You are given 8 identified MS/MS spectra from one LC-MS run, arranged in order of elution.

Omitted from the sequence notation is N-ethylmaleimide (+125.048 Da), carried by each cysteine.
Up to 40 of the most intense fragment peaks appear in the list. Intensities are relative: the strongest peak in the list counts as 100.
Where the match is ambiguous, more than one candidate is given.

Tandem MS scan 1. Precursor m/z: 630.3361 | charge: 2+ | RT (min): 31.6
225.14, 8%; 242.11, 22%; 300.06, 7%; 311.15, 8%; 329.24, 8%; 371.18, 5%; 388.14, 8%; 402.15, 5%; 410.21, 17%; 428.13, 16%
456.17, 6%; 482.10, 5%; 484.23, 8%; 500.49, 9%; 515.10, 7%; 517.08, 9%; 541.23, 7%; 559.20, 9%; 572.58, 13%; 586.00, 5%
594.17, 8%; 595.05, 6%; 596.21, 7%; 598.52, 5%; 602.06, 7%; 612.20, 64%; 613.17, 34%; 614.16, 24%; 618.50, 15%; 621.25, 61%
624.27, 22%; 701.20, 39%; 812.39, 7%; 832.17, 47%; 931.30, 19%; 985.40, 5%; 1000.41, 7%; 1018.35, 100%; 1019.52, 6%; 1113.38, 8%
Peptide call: LQSVMSPEIQK
Chance of being right: 99%
Other contenders: none in contention
What each peak is: y3 = 388.14, y4 = 517.08, y5 = 614.16, y6 = 701.20, y7 = 832.17, y8 = 931.30, y9 = 1018.35, b2 = 242.11, b4 = 428.13, b5 = 559.20, b9 = 985.40, b10 = 1113.38, y3-NH3 = 371.18, y5-H2O = 596.21, y9-H2O = 1000.41, b3-H2O = 311.15, b4-H2O = 410.21, b5-H2O = 541.23, parent-H2O^2 = 621.25, y9 13C = 1019.52

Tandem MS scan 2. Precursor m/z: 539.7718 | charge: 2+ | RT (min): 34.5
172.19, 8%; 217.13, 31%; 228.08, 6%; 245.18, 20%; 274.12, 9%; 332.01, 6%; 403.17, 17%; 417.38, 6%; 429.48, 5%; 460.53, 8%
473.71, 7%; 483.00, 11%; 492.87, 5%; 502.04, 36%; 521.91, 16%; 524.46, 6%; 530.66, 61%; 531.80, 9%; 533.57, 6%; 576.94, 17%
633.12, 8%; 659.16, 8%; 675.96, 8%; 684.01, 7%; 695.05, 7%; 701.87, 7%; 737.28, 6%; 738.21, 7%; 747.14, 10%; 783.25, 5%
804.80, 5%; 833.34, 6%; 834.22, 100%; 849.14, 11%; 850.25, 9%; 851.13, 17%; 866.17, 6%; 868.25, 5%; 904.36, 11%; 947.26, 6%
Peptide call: MISNMVEVR
Chance of being right: 99%
Other contenders: none in contention
What each peak is: y2 = 274.12, y3 = 403.17, y4 = 502.04, y5 = 633.12, y6 = 747.14, y7 = 834.22, y8 = 947.26, b2 = 245.18, b3 = 332.01, b5 = 576.94, b6 = 675.96, b8 = 904.36, b6-NH3 = 659.16, a2 = 217.13, parent-H2O^2 = 530.66

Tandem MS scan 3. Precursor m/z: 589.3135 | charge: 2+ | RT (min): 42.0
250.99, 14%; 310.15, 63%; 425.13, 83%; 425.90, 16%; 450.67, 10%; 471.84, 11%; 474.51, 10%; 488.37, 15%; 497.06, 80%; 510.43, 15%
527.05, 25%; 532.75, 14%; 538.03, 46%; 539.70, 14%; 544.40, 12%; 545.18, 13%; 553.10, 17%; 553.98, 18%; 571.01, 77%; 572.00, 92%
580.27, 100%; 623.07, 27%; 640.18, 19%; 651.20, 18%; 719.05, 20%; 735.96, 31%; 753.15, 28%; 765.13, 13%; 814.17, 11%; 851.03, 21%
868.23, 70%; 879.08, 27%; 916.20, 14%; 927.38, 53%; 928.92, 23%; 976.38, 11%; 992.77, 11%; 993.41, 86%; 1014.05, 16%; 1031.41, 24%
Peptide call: ALNNNLLDYK
Chance of being right: 99%
Other contenders: none in contention
What each peak is: y2 = 310.15, y3 = 425.13, y4 = 538.03, y5 = 651.20, y6 = 765.13, y7 = 879.08, y8 = 993.41, y8^2 = 497.06, y9^2 = 553.98, b5 = 527.05, b6 = 640.18, b7 = 753.15, b8 = 868.23, b9 = 1031.41, y8-NH3 = 976.38, b6-NH3 = 623.07, parent-H2O^2 = 580.27

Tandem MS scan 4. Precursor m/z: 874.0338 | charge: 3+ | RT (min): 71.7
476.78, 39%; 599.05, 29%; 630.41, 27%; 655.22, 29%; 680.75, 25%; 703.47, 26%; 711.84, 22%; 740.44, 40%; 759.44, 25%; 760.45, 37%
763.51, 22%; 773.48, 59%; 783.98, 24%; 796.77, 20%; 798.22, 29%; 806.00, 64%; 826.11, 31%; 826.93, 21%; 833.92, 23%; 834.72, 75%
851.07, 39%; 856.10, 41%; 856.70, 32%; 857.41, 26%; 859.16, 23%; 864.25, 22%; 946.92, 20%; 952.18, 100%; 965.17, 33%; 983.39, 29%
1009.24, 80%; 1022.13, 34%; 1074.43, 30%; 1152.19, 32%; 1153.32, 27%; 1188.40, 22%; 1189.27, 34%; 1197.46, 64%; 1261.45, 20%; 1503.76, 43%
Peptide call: MNADYDHVQWYGMGPAETYTDR
Chance of being right: 90%
Other contenders: none in contention
What each peak is: y5 = 655.22, y6 = 783.98, y8 = 952.18, y8^2 = 476.78, y9 = 1009.24, y11 = 1197.46, y11^2 = 599.05, y12^2 = 680.75, y13^2 = 773.48, y19^2 = 1152.19, y20^2 = 1188.40, b9 = 1074.43, b13^2 = 806.00, b14^2 = 834.72, b17^2 = 983.39, y16-H2O^2 = 946.92, b11-H2O^2 = 703.47

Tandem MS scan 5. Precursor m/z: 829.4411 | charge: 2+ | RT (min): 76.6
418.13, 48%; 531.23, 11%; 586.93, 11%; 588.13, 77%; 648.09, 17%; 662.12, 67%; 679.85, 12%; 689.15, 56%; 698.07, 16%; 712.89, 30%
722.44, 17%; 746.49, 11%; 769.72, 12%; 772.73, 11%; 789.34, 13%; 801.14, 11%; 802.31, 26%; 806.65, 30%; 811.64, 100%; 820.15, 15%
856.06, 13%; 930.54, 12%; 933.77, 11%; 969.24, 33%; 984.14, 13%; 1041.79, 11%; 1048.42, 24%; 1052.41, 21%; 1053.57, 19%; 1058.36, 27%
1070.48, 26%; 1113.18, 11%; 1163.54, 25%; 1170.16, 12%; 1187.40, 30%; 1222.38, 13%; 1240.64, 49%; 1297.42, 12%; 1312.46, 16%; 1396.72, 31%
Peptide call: IDEIEQQLTGLGVSR
Chance of being right: 99%
Other contenders: none in contention
What each peak is: y4 = 418.13, y5 = 531.23, y6 = 588.13, y7 = 689.15, y8 = 802.31, y9 = 930.54, y10 = 1058.36, y11 = 1187.40, y14^2 = 772.73, b7 = 856.06, b8 = 969.24, b9 = 1070.48, b11 = 1240.64, b12 = 1297.42, b13 = 1396.72, b9-H2O = 1052.41, b11-H2O = 1222.38, parent-H2O^2 = 820.15

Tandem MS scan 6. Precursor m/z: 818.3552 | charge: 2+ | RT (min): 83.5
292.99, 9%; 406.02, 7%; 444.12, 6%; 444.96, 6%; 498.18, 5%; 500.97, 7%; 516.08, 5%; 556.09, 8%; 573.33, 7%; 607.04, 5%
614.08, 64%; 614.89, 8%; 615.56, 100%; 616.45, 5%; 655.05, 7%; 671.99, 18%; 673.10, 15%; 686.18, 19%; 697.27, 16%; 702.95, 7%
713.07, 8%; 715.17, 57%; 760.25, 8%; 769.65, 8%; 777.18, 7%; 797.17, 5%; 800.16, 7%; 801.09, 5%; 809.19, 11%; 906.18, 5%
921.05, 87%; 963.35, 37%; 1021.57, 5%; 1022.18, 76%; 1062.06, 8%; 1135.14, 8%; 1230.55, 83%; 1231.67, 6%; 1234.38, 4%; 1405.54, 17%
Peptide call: MVQAALTPDSCYPD
Chance of being right: 90%
Other contenders: none in contention
What each peak is: y7 = 921.05, y8 = 1022.18, y9 = 1135.14, b5 = 500.97, b6 = 614.08, b7 = 715.17, b7-H2O = 697.27, y12 or b12 = 1405.54, parent-H2O^2 = 809.19, b6 13C = 614.89

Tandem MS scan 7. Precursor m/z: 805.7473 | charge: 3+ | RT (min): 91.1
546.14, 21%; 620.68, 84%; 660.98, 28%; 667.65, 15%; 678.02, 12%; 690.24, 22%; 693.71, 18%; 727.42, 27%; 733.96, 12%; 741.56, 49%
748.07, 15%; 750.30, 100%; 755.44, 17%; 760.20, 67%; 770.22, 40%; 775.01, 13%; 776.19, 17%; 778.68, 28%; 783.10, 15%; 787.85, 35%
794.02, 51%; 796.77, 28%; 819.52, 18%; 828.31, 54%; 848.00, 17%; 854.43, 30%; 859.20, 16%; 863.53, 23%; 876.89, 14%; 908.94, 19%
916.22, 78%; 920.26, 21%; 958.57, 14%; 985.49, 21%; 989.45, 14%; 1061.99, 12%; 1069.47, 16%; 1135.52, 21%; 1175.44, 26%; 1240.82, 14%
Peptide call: IANYHFTTLNPNLGVVDLDNGK
Chance of being right: 99%
Other contenders: none in contention
What each peak is: y5 = 546.14, y7 = 760.20, y8 = 859.20, y9 = 916.22, y12^2 = 620.68, y13^2 = 678.02, y17^2 = 908.94, b10 = 1175.44, b12^2 = 693.71, b13^2 = 750.30, b14^2 = 778.68, b15^2 = 828.31, b15-H2O^2 = 819.52, a8 = 920.26, b14-H2O^2 or b14-NH3^2 = 770.22

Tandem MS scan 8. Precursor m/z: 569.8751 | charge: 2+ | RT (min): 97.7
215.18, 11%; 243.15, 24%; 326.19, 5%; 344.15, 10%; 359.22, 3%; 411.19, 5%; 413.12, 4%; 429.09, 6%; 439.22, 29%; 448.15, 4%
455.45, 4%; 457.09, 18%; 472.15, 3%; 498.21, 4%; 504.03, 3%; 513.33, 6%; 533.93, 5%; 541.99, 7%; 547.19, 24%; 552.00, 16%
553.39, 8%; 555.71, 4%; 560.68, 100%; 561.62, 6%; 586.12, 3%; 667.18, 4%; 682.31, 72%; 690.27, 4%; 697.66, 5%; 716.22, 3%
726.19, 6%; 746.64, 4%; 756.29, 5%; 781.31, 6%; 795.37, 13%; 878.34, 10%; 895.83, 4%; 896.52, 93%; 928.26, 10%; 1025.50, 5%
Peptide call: IETIPLIVIK
Chance of being right: 99%
Other contenders: none in contention
What each peak is: y3 = 359.22, y4 = 472.15, y6 = 682.31, y7 = 795.37, y8 = 896.52, y9 = 1025.50, y9^2 = 513.33, b3 = 344.15, b4 = 457.09, b6 = 667.18, b4-H2O = 439.22, a4 = 429.09, b2 or y2-NH3 = 243.15, parent-H2O^2 = 560.68

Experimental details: The proteins underwent trypsin digestion. Run on Orbitrap Fusion Lumos, fragmented with CID. Fragment m/z values are accurate only to about 0.5.